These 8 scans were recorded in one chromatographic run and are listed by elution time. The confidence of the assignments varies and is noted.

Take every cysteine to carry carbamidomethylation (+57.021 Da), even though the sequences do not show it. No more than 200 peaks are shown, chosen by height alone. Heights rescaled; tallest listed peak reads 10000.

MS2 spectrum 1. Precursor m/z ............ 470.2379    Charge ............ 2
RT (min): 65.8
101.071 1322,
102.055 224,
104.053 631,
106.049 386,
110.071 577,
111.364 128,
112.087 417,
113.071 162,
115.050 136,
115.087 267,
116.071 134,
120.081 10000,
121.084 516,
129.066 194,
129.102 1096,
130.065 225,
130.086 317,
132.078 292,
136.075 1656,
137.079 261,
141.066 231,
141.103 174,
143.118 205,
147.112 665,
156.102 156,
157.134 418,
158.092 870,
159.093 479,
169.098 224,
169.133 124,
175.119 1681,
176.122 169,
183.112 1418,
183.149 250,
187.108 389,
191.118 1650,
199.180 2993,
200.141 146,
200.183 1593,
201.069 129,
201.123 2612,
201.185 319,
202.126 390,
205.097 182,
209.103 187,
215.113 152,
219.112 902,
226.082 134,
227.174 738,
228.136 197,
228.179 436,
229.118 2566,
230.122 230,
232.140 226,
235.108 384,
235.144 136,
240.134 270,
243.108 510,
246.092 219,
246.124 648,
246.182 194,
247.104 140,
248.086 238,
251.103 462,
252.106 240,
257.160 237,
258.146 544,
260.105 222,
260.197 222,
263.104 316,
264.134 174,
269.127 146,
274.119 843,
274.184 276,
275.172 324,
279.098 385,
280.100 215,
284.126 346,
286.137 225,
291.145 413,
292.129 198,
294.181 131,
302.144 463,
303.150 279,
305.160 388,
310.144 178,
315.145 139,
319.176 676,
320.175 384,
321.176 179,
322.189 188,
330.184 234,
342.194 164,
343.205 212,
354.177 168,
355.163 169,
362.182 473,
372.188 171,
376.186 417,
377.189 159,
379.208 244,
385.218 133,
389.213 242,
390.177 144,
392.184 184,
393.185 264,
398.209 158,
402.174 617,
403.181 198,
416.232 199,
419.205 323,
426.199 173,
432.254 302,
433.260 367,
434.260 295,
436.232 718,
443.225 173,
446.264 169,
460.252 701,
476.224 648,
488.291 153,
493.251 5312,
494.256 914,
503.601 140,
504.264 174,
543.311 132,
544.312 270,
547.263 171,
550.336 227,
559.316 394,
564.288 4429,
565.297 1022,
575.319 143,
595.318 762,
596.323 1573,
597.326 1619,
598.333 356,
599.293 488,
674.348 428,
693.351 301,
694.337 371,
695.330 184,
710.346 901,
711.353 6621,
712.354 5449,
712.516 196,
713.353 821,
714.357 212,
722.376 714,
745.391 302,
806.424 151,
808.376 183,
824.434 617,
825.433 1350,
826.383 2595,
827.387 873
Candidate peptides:
1. LDFAGGGFR, 0.99
PTMs: none | Chemical formula: C43H62N12O12 | Bonds covered: 8 of 8 | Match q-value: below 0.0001 | Taxon: Cupriavidus metallidurans
Explained peaks:
101.07  int. AG-28
112.09  imm. R-17
115.05  int. GG
120.08  imm. F
121.08  imm. F isotope
129.07  int. AG
158.09  y(1)-17
175.12  y(1)
176.12  y(1) isotope
191.12  int. FA-28
201.12  a(2)
202.13  a(2) isotope
205.10  int. GF
219.11  int. FA
229.12  b(2)
230.12  b(2) isotope
235.11  int. DF-28
243.11  int. AGGG
263.10  int. DF
305.16  y(2)-17
322.19  y(2)
362.18  y(3)-17
376.19  b(3)
377.19  b(3) isotope
379.21  y(3)
419.21  y(4)-17
436.23  y(4)
476.22  y(5)-17
493.25  y(5)
494.26  y(5) isotope
547.26  y(6)-17
564.29  y(6)
694.34  y(7)-17
711.35  y(7)
712.35  y(7) isotope
713.35  y(7) 2nd isotope
714.36  y(7) 3rd isotope
808.38  y(8)-18
826.38  y(8)
827.39  y(8) isotope

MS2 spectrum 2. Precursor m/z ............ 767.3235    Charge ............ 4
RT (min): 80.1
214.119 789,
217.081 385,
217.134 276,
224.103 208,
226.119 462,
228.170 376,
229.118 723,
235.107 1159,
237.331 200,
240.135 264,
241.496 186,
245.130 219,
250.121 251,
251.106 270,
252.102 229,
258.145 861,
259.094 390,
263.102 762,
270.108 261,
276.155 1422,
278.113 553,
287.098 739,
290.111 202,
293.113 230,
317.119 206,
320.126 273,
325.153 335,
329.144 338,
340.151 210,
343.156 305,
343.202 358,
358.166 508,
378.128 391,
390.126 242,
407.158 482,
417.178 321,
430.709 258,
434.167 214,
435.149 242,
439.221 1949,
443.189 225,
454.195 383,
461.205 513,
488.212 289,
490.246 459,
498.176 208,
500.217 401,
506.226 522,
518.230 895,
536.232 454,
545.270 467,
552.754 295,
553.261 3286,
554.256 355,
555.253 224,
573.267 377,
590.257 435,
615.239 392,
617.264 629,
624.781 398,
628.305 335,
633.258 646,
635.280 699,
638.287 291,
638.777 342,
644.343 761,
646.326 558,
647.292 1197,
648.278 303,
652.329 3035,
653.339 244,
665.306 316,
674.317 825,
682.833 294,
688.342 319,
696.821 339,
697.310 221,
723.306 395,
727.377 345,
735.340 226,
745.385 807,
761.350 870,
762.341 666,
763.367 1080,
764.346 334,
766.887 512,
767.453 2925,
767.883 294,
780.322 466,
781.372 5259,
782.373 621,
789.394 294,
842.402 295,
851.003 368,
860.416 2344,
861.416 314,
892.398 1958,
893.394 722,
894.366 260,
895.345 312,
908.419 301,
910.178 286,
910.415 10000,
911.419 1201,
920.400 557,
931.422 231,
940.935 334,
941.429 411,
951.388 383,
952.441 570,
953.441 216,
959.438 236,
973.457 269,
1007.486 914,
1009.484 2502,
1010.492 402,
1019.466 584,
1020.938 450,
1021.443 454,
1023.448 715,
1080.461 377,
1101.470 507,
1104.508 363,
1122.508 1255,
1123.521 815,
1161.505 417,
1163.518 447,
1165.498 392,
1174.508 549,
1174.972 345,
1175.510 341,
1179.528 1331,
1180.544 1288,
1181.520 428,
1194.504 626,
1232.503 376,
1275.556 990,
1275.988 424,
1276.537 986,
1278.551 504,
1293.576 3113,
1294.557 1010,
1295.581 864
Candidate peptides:
1. TVANMSDFCCGANDRDYHYTGVNWGR, 0.60
Explained peaks:
500.22  b(5)-17
545.27  y(9)^2
688.34  y(6)
789.39  y(7)
894.37  y(22)^3
940.94  y(16)^2
941.43  y(16)^2 isotope
1020.94  y(17)^2
1021.44  y(17)^2 isotope
1165.50  y(19)-18^2
1174.51  y(19)^2

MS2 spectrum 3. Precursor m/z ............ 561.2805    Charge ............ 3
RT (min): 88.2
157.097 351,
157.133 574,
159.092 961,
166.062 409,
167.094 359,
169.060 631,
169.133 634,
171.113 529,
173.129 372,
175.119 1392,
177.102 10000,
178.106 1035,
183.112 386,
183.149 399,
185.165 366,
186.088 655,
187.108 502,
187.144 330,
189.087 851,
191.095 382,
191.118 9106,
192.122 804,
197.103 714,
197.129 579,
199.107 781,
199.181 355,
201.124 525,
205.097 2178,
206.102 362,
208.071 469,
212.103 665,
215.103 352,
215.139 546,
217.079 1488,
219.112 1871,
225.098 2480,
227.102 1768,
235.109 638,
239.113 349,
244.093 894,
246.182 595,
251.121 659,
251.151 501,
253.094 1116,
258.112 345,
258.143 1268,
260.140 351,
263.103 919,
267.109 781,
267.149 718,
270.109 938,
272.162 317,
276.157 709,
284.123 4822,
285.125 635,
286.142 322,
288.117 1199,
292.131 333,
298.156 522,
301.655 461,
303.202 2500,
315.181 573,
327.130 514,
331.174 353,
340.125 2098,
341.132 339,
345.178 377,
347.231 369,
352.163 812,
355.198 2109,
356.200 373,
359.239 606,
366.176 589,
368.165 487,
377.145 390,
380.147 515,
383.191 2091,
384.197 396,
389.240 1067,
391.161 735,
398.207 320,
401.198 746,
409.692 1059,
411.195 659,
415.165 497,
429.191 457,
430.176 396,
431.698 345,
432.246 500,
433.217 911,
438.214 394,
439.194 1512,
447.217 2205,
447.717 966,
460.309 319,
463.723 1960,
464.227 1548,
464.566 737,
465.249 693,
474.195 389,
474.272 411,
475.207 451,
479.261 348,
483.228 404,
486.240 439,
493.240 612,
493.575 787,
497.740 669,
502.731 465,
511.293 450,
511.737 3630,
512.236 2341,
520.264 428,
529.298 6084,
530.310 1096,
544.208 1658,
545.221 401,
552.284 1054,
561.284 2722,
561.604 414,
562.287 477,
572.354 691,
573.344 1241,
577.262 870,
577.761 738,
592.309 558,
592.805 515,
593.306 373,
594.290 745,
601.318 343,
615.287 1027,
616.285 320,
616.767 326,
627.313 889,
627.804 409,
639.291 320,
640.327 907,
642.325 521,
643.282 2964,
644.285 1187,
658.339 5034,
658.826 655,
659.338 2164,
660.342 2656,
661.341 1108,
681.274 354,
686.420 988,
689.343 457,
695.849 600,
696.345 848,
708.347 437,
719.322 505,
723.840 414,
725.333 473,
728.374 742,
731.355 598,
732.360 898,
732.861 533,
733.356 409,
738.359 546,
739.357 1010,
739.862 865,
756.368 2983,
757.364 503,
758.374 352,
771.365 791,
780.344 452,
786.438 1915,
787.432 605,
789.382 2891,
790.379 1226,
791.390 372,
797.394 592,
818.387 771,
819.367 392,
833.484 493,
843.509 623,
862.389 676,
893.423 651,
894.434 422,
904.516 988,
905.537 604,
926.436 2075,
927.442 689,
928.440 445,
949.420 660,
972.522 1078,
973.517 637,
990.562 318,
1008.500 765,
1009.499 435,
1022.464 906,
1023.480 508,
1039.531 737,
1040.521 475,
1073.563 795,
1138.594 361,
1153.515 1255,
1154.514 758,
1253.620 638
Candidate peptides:
1. AFFDQTWKPGDIEK, 0.99
PTMs: none | Chemical formula: C79H112N18O23 | Bonds covered: 9 of 13 | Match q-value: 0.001 | Taxon: Cupriavidus metallidurans
Explained peaks:
159.09  imm. W
191.12  a(2)
192.12  a(2) isotope
219.11  b(2)
258.14  y(2)-18
270.11  int. PGD
276.16  y(2)
286.14  int. GDI
366.18  b(3)
383.19  int. PGDI
384.20  int. PGDI isotope
389.24  y(3)
391.16  int. FDQ
512.24  int. PGDIE
592.31  y(10)-18^2
601.32  y(10)^2
640.33  y(6)-18
658.34  y(6)
658.83  y(11)^2
659.34  y(6) isotope
723.84  y(12)-17^2
732.36  y(12)^2
732.86  y(12)^2 isotope
733.36  y(12)^2 2nd isotope
786.44  y(7)
797.39  y(13)-17^2
972.52  y(8)
973.52  y(8) isotope
1073.56  y(9)

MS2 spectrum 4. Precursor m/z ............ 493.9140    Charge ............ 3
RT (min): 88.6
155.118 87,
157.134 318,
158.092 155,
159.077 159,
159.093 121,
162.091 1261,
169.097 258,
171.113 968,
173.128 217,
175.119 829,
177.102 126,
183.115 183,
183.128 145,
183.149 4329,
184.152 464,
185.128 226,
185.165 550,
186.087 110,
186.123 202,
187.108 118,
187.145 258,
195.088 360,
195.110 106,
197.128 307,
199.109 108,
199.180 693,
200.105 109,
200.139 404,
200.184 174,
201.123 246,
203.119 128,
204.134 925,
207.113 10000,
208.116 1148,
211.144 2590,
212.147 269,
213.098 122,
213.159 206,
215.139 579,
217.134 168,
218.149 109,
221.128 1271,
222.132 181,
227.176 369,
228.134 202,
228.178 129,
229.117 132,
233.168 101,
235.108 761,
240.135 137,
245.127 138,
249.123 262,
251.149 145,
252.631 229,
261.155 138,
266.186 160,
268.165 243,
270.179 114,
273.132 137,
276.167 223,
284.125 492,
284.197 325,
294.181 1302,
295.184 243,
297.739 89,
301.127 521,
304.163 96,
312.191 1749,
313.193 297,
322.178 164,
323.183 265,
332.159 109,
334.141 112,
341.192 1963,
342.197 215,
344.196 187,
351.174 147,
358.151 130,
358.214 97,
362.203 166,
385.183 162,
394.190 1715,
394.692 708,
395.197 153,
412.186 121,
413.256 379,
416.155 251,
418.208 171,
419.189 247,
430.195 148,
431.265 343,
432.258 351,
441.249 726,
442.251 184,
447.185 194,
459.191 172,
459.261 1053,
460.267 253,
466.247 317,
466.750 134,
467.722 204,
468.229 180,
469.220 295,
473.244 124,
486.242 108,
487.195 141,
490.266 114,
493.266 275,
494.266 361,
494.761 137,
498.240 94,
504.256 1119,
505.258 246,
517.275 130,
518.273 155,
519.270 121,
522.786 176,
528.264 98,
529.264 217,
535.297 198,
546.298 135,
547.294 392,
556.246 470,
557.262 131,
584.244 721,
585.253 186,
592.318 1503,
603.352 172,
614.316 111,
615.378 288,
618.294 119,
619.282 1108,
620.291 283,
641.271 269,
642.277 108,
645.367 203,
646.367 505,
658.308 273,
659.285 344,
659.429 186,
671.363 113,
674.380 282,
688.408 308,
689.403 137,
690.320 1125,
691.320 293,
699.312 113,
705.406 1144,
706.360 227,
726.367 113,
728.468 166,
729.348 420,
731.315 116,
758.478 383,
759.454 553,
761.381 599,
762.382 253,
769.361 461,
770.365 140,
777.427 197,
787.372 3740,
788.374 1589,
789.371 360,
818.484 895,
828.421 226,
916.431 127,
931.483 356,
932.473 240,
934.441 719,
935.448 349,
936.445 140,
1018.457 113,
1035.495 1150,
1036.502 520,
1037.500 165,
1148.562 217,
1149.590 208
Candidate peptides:
1. SFPLTFPADYHGK, 0.99
PTMs: none | Chemical formula: C71H98N16O19 | Bonds covered: 10 of 12 | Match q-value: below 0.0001 | Taxon: Cupriavidus metallidurans
Explained peaks:
186.12  y(2)-18
187.11  y(2)-17
204.13  y(2)
207.11  a(2)
208.12  a(2) isotope
235.11  b(2)
252.63  y(4)^2
284.13  int. PAD
294.18  int. PLT-18
295.18  int. PLT-18 isotope
304.16  a(3)
312.19  int. PLT
313.19  int. PLT isotope
323.18  y(3)-18
332.16  b(3)
341.19  y(3)
342.20  y(3) isotope
358.15  int. YHG
358.21  int. FPL
385.18  y(7)-18^2
394.19  y(7)^2
394.69  y(7)^2 isotope
395.20  y(7)^2 2nd isotope
416.16  int. DYH
447.19  int. PADY
459.26  int. FPLT
460.27  int. FPLT isotope
467.72  y(8)^2
486.24  y(4)-18
487.20  int. ADYH
504.26  y(4)
505.26  y(4) isotope
584.24  int. PADYH
614.32  y(11)-18^2
619.28  y(5)
620.29  y(5) isotope
641.27  int. PADYHG
642.28  int. PADYHG isotope
658.31  b(12)-18^2
690.32  y(6)
691.32  y(6) isotope
769.36  y(7)-18
770.37  y(7)-18 isotope
787.37  y(7)
788.37  y(7) isotope
789.37  y(7) 2nd isotope
916.43  y(8)-18
934.44  y(8)
935.45  y(8) isotope
936.45  y(8) 2nd isotope
1018.46  y(9)-17
1035.50  y(9)
1036.50  y(9) isotope
1037.50  y(9) 2nd isotope
1148.56  y(10)

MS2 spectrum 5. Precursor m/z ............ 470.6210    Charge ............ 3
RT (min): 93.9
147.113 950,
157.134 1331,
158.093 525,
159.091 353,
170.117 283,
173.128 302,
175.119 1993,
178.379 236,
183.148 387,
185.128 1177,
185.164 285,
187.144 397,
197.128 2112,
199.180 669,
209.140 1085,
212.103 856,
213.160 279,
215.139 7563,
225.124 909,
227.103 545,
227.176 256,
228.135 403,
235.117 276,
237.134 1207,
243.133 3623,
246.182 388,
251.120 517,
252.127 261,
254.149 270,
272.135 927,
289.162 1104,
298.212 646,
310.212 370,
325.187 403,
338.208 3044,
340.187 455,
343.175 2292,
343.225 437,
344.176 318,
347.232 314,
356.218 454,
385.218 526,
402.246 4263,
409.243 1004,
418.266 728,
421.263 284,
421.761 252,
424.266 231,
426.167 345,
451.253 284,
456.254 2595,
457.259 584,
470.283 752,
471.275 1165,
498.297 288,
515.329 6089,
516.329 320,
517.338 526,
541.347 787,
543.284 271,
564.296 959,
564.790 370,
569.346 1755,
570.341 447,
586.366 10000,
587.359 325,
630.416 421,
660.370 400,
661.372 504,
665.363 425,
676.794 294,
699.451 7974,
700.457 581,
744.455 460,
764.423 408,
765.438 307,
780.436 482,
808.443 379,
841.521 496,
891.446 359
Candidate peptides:
1. RADLIPNLVATVK, 0.90
PTMs: none | Chemical formula: C63H112N18O18 | Bonds covered: 10 of 12 | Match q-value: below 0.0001 | Taxon: Cupriavidus metallidurans
Explained peaks:
147.11  y(1)
246.18  y(2)
325.19  b(6)-17^2
343.18  b(3)
344.18  b(3) isotope
347.23  y(3)
418.27  y(4)
421.26  y(8)^2
421.76  y(8)^2 isotope
456.25  b(4)
457.26  b(4) isotope
517.34  y(5)
541.35  a(5)
569.35  b(5)
630.42  y(6)
744.46  y(7)
780.44  b(7)
841.52  y(8)

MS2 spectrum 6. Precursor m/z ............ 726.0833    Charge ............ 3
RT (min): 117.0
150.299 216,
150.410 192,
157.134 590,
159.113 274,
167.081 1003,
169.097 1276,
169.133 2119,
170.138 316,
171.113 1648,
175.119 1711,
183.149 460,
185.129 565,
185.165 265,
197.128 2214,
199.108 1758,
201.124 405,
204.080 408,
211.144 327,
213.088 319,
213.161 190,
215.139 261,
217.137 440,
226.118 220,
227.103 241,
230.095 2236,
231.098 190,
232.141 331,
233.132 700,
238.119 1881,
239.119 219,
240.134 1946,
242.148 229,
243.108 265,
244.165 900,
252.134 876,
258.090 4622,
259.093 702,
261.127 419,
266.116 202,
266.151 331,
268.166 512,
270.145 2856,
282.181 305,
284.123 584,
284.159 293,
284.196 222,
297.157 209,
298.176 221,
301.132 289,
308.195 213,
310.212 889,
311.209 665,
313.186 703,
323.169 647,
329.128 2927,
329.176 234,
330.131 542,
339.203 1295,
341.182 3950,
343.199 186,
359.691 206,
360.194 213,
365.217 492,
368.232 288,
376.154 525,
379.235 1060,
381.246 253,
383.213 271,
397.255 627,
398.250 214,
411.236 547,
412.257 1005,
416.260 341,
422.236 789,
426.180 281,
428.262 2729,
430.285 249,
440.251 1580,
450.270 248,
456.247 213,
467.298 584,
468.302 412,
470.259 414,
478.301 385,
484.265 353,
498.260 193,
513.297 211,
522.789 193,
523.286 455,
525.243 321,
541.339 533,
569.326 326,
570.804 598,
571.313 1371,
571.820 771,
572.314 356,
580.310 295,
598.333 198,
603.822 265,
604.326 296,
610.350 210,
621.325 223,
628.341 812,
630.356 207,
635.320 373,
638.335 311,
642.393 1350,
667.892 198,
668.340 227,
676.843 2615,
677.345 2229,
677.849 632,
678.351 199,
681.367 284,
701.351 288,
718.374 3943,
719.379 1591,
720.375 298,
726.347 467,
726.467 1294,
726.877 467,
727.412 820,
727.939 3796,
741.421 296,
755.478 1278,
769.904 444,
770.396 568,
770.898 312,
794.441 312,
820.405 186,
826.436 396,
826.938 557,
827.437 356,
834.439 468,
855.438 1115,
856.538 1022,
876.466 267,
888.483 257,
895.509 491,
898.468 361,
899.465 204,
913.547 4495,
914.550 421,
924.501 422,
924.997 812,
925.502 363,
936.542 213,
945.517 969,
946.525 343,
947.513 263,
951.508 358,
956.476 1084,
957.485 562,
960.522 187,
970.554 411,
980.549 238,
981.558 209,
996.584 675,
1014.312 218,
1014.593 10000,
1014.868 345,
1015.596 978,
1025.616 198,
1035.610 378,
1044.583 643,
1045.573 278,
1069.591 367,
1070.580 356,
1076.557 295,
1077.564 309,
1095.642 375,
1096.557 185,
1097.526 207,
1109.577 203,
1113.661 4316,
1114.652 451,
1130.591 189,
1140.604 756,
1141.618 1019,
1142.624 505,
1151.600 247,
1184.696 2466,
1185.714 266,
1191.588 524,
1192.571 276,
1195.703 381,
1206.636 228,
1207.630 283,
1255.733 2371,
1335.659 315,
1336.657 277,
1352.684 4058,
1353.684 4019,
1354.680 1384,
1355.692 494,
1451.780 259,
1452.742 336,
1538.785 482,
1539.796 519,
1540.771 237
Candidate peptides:
1. ALVADVKPAAVPPISFGIGEPK, 0.90
PTMs: none | Chemical formula: C102H166N24O28 | Bonds covered: 10 of 21 | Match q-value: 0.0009 | Taxon: Cupriavidus metallidurans
Explained peaks:
157.13  a(2)
185.13  b(2)
244.17  y(2)
284.20  b(3)
470.26  b(5)
522.79  y(10)^2
569.33  b(6)
571.31  y(11)^2
571.82  y(11)^2 isotope
834.44  y(8)
936.54  b(10)
947.51  y(9)
1035.61  b(11)
1044.58  y(10)
1141.62  y(11)
1142.62  y(11) isotope

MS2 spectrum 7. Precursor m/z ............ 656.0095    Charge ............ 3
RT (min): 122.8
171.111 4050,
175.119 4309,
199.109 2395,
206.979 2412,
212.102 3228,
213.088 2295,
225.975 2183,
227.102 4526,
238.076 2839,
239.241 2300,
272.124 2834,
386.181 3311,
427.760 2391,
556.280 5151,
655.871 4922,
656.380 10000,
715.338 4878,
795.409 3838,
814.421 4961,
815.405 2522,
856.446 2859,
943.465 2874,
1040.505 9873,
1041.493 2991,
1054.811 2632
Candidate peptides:
1. TFHGLVASIPEVTEFYR, 0.90
PTMs: none | Chemical formula: C92H136N22O26 | Bonds covered: 5 of 16 | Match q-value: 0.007 | Taxon: Cupriavidus metallidurans
Explained peaks:
171.11  int. GL
175.12  y(1)
199.11  int. PE-28
227.10  int. PE
386.18  b(3)
556.28  b(5)
715.34  y(5)
795.41  b(8)-18
1040.51  y(8)

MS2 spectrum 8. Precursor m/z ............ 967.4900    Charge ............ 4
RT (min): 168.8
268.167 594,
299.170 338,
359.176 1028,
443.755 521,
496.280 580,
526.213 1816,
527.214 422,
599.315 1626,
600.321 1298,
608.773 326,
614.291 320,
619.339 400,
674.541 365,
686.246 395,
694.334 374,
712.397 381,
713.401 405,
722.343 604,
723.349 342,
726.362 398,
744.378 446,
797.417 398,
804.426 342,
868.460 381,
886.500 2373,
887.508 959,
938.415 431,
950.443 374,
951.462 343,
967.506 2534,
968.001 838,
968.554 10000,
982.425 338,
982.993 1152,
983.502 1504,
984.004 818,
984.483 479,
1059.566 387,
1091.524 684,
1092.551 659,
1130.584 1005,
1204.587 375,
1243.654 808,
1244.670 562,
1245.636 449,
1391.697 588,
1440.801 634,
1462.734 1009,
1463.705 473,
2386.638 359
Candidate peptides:
1. ATLESELAAATAGGVTSLVCPPDTDPVLDEPGLVEMLK, 0.60
Explained peaks:
268.17  b(3)-18
443.76  y(8)^2
526.21  int. PPDTD
527.21  int. PPDTD isotope
619.34  y(5)
726.36  b(7)-18
744.38  b(7)
886.50  y(8)
887.51  y(8) isotope
982.99  y(18)^2
983.50  y(18)^2 isotope
984.00  y(18)^2 2nd isotope
1130.58  y(10)
1243.65  y(11)

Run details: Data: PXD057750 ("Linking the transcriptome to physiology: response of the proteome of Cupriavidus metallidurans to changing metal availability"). Source species: Cupriavidus metallidurans CH34. Cupriavidus metallidurans CH34 and its plasmid-free derivative AE104 were challenged with a toxic metal mix or starved of metals with EDTA and compared with untreated controls. Label-free bottom-up proteomics measured the proteome changes after 3 hours (1.5 cell duplications), in soluble and membrane fractions. Recorded for this sample: medium: Tris-buffered mineral salt medium with sodium gluconate. Digest: trypsin. Mass spectrometer Orbitrap Exploris 480, fragmentation HCD.